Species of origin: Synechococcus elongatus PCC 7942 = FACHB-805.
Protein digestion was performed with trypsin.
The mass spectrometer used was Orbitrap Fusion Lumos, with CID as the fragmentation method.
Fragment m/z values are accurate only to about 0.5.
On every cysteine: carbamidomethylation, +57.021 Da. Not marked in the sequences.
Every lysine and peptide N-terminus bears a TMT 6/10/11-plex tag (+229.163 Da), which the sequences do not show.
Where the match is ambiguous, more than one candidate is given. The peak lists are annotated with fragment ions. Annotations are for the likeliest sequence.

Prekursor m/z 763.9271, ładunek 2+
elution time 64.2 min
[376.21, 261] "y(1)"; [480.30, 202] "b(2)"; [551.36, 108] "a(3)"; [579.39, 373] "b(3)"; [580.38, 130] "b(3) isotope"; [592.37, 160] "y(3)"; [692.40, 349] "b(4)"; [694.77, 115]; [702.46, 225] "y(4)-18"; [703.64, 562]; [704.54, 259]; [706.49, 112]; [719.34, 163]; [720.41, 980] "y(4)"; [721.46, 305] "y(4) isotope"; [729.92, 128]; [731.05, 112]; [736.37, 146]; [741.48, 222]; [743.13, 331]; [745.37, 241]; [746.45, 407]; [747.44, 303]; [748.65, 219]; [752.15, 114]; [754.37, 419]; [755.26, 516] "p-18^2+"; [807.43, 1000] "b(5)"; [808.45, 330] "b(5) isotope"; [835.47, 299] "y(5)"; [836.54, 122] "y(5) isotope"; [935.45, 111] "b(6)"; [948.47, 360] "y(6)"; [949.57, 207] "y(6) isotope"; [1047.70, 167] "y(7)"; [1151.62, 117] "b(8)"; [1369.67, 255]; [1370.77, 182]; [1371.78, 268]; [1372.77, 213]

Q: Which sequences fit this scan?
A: SYVLDQSEK (secure)

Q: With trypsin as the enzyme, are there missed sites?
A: Missed cleavages: none.

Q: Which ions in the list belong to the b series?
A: b2, b3, b4, b5, b6 and b8.

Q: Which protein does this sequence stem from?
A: Cytochrome c6 (petJ, P25935), residues 99 to 107.